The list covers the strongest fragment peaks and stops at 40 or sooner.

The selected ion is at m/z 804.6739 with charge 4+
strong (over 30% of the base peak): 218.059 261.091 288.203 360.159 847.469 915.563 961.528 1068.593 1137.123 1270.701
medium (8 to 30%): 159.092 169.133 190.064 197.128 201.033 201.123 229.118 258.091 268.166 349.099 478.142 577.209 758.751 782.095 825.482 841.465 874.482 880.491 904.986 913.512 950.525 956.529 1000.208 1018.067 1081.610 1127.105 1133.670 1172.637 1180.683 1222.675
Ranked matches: {"GC(cam)MEVVPVAHTLITQISSIRVYFPNDLR": "high"}
Elemental formula: C143H231N39O41S2; Calculated mass: 3214.6631 Da; Explained intensity: 77%; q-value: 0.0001; Order not shown by the fragments: G1-C2, P7-V8, T14-D26, L27-R28
Annotated peaks: 288.203 = y2, 904.986 = y15++, 961.528 = y16++, 1018.067 = y17++, 1068.593 = y18++, 1137.123 = y19++, 1172.637 = y20++, 782.095 = y20+++, 1270.701 = y22++, 847.469 = y22+++, 880.491 = y23+++, 913.512 = y24+++, 956.529 = y25+++, 1000.208 = y26+++, 218.059 = b2, 349.099 = b3, 478.142 = b4, 577.209 = b5, 190.064 = a2, 169.133 = internal-VP-CO, 197.128 = internal-VP, 201.123 = internal-IS, 229.118 = internal-EV, 261.091 = internal-ME, 268.166 = internal-PVA, 360.159 = internal-MEV

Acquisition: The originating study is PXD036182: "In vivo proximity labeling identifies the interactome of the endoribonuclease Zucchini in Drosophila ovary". This sample is of Drosophila melanogaster origin. Experimental condition: material: ovary; genotype: transgenic Zucchini-TurboID; treatment: bait: Zucchini-TurboID; extract: streptavidin-enriched biotinylated peptides. Proteins were proteolysed with trypsin. Spectra were acquired by HCD fragmentation; the instrument was Orbitrap Eclipse.